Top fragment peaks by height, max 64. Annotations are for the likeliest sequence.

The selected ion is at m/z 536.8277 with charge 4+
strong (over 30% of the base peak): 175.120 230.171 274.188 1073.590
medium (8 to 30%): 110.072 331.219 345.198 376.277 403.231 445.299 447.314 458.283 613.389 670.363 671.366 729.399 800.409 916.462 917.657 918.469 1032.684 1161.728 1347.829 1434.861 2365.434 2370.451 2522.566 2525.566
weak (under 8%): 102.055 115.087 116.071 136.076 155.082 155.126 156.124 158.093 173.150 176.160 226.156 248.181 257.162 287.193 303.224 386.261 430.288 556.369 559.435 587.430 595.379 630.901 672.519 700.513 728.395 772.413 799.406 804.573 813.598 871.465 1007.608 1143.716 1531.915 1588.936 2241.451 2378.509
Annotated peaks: 230.171 cleaved tag | 1161.728 y6 | 917.657 y4 | 1347.829 y8 | 1434.861 y9 | 1032.684 y5 | 447.314 y2 | 376.277 y1 | 613.389 b4 | 804.573 y3 | 595.379 b4-H2O | 102.055 imm E | 1143.716 y6-H2O | 1588.936 y11 | 630.901 y7++ | 556.369 b3 | 430.288 y2-NH3 | 1531.915 y10
Likeliest peptide: TPK[+229.1629]GPSSVEDIK[+229.1629]AK[+229.1629] [very high, 99%]
Mods: a TMT 6/10/11-plex tag on K3, a TMT 6/10/11-plex tag on K12 and a TMT 6/10/11-plex tag on K14; Calculated monoisotopic mass: 2143.2821 Da; Error: -0.2 ppm; Share of listed intensity explained: 30%; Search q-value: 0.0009; From protein: Nucleophosmin (NPM1, P06748); Organism: Homo sapiens

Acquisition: The sample derives from Homo sapiens. Sample conditions: strain: iPSC line with NKX2-1 GFP and SFTPC tdTomato reporters; material: iPSC-derived alveolar epithelial type 2 cells; genotype: doxycycline-inducible KRAS G12D in AAVS1; extract: whole proteome; tmt mix: doxycycline vs vehicle. The sample was digested using trypsin. Spectra from Q Exactive HF-X. Charge deconvolution was applied to those fragments whose charge was readable.